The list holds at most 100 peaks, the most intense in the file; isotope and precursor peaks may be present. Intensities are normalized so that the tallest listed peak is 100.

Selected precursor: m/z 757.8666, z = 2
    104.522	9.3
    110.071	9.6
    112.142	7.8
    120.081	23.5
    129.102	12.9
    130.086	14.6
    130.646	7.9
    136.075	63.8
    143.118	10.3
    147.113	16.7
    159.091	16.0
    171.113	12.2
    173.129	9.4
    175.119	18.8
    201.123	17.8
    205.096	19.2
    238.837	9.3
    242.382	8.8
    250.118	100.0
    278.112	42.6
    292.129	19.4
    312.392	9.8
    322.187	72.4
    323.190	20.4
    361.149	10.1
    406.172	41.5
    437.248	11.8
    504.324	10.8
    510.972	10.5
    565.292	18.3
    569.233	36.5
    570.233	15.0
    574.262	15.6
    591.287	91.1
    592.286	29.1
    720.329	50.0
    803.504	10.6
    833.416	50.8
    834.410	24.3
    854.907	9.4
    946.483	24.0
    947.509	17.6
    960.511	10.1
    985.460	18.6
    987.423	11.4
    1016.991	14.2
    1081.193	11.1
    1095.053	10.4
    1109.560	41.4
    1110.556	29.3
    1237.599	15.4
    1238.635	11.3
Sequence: [Carbamidomethyl]-GYQYLLEPGDFR (confidence 75%)
Fragment matches: 120.081 [Imm-F]; 136.075 [Imm-Y]; 175.119 [y1]; 250.118 [a2]; 278.112 [b2]; 292.129 [int. YQ]; 322.187 [y2]; 323.190 [y2 iso1]; 406.172 [b3]; 569.233 [b4]; 570.233 [b4 iso1]; 574.262 [y5-NH3]; 591.287 [y5]; 592.286 [y5 iso1]; 720.329 [y6]; 833.416 [y7]; 1109.560 [y9]; 1110.556 [y9 iso1]

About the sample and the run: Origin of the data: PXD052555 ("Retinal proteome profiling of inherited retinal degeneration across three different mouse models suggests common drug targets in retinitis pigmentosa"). Sample origin: Mus musculus. Recorded for this sample: material: retina; genotype: Pde6b rd10 homozygous; health: retinitis pigmentosa model; time: postnatal day 38; setting: dark rearing to postnatal day 28, then cyclic light rearing for 9 days; sex: female. The protease here was trypsin. Acquired on Q Exactive with HCD.